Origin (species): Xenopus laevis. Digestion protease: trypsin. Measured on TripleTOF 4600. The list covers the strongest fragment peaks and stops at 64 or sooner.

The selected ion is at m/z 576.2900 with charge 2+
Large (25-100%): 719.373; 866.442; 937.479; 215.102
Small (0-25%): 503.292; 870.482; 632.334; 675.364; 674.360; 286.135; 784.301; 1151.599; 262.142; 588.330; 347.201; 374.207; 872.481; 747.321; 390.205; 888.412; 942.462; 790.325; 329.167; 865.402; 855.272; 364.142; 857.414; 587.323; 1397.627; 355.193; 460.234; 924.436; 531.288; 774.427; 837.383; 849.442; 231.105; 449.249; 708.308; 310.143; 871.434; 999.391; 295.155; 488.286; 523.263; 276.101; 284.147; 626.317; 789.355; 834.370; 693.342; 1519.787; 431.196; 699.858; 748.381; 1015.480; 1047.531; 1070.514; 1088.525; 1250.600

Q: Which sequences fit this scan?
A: DVAFSELQSR
How sure: near certain

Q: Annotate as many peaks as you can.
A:
  215.102 b2
  286.135 b3
  390.205 y3
  460.234 y8-H2O(2+)
  503.292 y4
  632.334 y5
  719.373 y6
  866.442 y7
  937.479 y8

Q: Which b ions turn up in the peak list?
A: b2 and b3.

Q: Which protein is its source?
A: Mdm2-binding protein (mtbp, Q6NRW0), residues 636 to 645; number of other genes with the same peptide: 2.

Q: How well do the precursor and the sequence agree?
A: theoretical_mz=576.2882; error=+3.1 ppm.